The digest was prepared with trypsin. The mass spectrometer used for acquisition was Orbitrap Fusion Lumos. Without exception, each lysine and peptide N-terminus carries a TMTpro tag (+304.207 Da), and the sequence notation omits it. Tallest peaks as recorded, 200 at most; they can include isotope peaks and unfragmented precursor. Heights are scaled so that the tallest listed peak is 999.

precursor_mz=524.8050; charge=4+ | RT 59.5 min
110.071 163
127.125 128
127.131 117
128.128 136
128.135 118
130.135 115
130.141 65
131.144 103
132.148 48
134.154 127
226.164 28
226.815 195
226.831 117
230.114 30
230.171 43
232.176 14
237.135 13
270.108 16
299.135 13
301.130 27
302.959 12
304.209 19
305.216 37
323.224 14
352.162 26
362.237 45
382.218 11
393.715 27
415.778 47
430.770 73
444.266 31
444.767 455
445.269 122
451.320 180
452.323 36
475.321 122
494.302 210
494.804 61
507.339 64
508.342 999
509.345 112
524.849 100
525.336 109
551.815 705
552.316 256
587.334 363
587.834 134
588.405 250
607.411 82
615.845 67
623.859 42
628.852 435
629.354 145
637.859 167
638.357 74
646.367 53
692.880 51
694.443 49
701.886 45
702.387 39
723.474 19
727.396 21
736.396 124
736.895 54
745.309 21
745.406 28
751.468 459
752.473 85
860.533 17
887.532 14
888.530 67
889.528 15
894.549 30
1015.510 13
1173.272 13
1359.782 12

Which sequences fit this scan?
GIIYHVDATQSVGK (99%)

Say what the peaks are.
451.32 is y1, 226.16 is y1++, 508.34 is y2, 607.41 is y3, 304.21 is y3++, 694.44 is y4, 362.24 is b1, 475.32 is b2, 588.41 is b3, 751.47 is b4, 888.53 is b5, 444.77 is b5++, 494.30 is b6++, 551.82 is b7++, 587.33 is b8++, 637.86 is b9++, 701.89 is b10++, 745.41 is b11++, 628.85 is b9-H2O++, 692.88 is b10-H2O++, 736.40 is b11-H2O++, 723.47 is a4, 860.53 is a5, 230.11 is int(TQ), 237.14 is int(HV), 301.13 is int(YH), 352.16 is int(HVD), 110.07 is Imm-H, 305.22 is cleaved tag, 127.13 is tag reporter, 127.13 is tag reporter, 128.13 is tag reporter, 128.14 is tag reporter, 130.14 is tag reporter, 130.14 is tag reporter, 131.14 is tag reporter, 132.15 is tag reporter, 134.15 is tag reporter, 445.27 is b5++ isotope, 452.32 is y1 isotope, 494.80 is b6++ isotope, 509.35 is y2 isotope, 552.32 is b7++ isotope, 587.83 is b8++ isotope, 629.35 is b9-H2O++ isotope, 638.36 is b9++ isotope, 702.39 is b10++ isotope, 736.90 is b11-H2O++ isotope, 752.47 is b4 isotope, 889.53 is b5 isotope

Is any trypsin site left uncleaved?
None present.

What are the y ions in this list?
y1, y2, y3 and y4.

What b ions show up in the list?
b1, b2, b3, b4, b5, b6, b7, b8, b9, b10 and b11.